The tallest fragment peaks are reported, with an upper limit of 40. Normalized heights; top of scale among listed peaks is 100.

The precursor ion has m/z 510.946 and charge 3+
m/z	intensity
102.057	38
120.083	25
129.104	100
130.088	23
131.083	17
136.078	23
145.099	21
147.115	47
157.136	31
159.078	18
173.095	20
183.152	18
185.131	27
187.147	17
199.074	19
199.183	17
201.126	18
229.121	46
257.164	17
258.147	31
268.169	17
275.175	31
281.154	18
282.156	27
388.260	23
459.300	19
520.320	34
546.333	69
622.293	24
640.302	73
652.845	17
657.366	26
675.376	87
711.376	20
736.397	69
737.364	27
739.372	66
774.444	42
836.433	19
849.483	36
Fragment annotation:
* 102.06 = a1+
* 129.10 = y1-H2O+
* 130.09 = y1-NH3+
* 131.08 = internal SA-CO
* 147.12 = y1+
* 157.14 = internal AL-CO
* 159.08 = internal SA
* 185.13 = internal AL
* 201.13 = internal VE-CO
* 229.12 = internal VE
* 257.16 = y2-H2O+
* 258.15 = y2-NH3+
* 275.18 = y2+
* 388.26 = y3+
* 459.30 = y4+
* 546.33 = y5+
* 640.30 = b6-H2O+
* 657.37 = y6-H2O+
* 675.38 = y6+
* 739.37 = b7-H2O+
* 774.44 = y7+
Possible peptides: {"EDGDKIVVESALQK": "secure, 99%"}
Mods: none | Calculated mass: 1529.7937 Da | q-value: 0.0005 | Source protein: Large ribosomal subunit protein bL17 (rplQ, A0AAW9KBA1) | Protein positions: 75-88 | Neutral mass: 1529.816 Da | Stretches of unproven order: E1-V7

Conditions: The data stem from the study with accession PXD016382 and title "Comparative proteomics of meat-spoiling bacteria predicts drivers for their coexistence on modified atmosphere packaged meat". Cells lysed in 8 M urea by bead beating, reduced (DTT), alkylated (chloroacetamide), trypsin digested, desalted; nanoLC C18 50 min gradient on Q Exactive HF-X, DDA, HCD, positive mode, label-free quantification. Conditions of this sample: material: bacterial cells; medium: meat simulation medium; time: exponential growth phase. Digested with trypsin. Setup: Q Exactive HF-X, HCD.